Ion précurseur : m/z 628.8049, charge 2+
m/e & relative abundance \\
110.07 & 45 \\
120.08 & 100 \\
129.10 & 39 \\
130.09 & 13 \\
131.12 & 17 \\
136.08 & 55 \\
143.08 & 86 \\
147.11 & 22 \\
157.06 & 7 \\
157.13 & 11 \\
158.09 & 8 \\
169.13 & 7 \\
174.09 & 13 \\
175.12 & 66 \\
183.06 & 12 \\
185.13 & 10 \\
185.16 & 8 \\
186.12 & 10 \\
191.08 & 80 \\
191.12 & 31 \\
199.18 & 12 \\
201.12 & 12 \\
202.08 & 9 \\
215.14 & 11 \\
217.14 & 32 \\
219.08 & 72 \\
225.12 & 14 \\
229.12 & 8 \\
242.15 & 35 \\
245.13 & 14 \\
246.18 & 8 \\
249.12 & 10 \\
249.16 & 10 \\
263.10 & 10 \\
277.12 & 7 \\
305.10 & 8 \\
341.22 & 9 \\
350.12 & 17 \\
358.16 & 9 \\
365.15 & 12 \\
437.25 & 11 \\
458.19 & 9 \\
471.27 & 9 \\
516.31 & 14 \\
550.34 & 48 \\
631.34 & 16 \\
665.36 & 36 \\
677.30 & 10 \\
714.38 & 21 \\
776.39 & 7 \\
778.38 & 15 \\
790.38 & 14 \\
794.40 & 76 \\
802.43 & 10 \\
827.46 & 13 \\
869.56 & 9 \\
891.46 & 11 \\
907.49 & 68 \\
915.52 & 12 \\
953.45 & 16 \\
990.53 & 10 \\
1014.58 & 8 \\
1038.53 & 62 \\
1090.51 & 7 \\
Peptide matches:
#1 SMMLEDLYVR (0.65)
#2 AM[+15.9949]MLEDLYVR (0.35)
Peak identities for the first candidate:
y1	175.12
y3	437.25
y4	550.34
y5	665.36
y6	794.40
y7	907.49
y8	1038.53
b2	219.08
b3	350.12
y1-NH3	158.09
y6-H2O	776.39
a2	191.08
internal-DL-CO	201.12
internal-ML-CO	217.14
internal-DL	229.12
internal-ML	245.13
internal-LED	358.16
immonium Y	136.08

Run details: Species listed for the study: Spodoptera frugiperda and Trichoplusia ni. Experimental condition: strain: Sf21; material: cells; extract: tryptic peptides, high pH reversed-phase prefractionated; method: MaxQuant Andromeda peak list, HCD FTMS. The proteins underwent trypsin digestion. The peak lists were processed by MaxQuant, which moves fragments of known charge to their 1+ m/z.